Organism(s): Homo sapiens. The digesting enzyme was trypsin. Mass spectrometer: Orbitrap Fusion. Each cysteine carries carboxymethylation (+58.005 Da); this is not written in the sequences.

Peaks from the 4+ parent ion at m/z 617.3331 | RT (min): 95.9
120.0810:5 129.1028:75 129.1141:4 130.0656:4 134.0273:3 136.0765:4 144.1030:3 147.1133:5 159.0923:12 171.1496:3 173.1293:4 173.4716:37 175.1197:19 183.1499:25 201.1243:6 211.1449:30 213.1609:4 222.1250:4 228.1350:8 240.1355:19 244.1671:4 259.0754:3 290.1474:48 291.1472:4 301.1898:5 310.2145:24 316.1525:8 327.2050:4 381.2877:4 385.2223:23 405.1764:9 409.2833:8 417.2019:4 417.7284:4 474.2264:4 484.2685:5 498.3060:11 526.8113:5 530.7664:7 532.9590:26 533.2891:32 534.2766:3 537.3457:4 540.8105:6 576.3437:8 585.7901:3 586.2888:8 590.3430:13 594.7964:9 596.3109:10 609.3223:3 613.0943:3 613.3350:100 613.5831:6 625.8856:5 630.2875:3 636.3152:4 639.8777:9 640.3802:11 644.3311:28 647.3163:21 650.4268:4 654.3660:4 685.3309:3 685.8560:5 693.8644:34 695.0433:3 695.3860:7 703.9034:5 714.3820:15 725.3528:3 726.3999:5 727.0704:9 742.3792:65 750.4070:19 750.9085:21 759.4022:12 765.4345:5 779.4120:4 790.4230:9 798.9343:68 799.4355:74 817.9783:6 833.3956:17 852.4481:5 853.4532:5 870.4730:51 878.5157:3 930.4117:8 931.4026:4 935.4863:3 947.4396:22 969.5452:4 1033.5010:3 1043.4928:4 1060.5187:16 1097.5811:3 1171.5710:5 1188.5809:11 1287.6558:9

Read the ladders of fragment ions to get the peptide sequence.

Precursor m/z 617.3331, charge 4+, neutral mass 2465.303 Da.

y series, reading in from the C-terminus, initial value water plus a proton (19.018):
y1 175.1197: +156.1019 = R
y2 290.1474: +115.0277 = D
y3 405.1764: +115.0290 = D
y5 647.3163: +242.1399 = a gap, perhaps E + L/I, or K + N
y6 833.3956: +186.0793 = W
y7 947.4396: +114.0440 = N
y8 1060.5187: +113.0791 = L/I
y9 1188.5809: +128.0622 = Q
y10 1287.6558: +99.0749 = V
What remains between the final y ion and the whole peptide (MH+)? 1178.65 = a stretch of undetermined residues

b series, N-terminal end first, starting from the mass of a proton (1.007):
b? 385.2223: +384.2150 = a stretch of undetermined residues
b? 498.3060: +113.0837 = L/I
b? 613.3350: +115.0290 = D
b? 742.3792: +129.0442 = E
b? 870.4730: +128.0938 = K

The complement of y 1287.6558 lies 309.19 from b 870.4730: a stretch of undetermined residues

Putting the steps together: <384.2150>LDEK<309.19>VQLNW<242.1399>DDR. This is not a full sequence. Read L as L or I.

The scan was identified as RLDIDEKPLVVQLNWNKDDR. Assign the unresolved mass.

384.2150 = RLD (calculated 384.212)
309.19 = PLV (calculated 309.205)
242.1399 = NK (calculated 242.138)
Peptide mass: 2465.303 Da (calculated).

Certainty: 99%
Annotated peaks: y1 (175.1197) | y2 (290.1474) | y3 (405.1764) | y5 (647.3163) | y6 (833.3956) | y6^2+ (417.2019) | y7 (947.4396) | y7^2+ (474.2264) | y8 (1060.5187) | y8^2+ (530.7664) | y9 (1188.5809) | y9^2+ (594.7964) | y10 (1287.6558) | y10^2+ (644.3311) | y11^2+ (693.8644) | y12^2+ (750.4070) | y13^2+ (798.9343) | y13^3+ (532.9590) | b3 (385.2223) | b4 (498.3060) | b5 (613.3350) | b6 (742.3792) | b7 (870.4730) | b8^2+ (484.2685) | b9^2+ (540.8105) | b10^2+ (590.3430) | b11^2+ (639.8777) | b12^2+ (703.9034) | b18^3+ (726.3999) | y5-NH3 (630.2875) | y7-NH3 (930.4117) | y8-NH3 (1043.4928) | y9-H2O^2+ (585.7901) | y13-NH3^2+ (790.4230) | b5-NH3 (596.3109) | b6-NH3 (725.3528) | b7-NH3 (853.4532) | a1 (129.1141) | a6 (714.3820) | PL-CO internal (183.1499) | PL internal (211.1449) | LV internal (213.1609) | VQ internal (228.1350) | PLV internal (310.2145) | VVQ internal (327.2050) | PLVV internal (409.2833) | PLVVQ internal (537.3457) | PLVVQL internal (650.4268) | Imm-W (159.0923) | y13^3+ iso1 (533.2891) | b11^2+ iso1 (640.3802) | y12^2+ iso1 (750.9085) | y13^2+ iso1 (799.4355)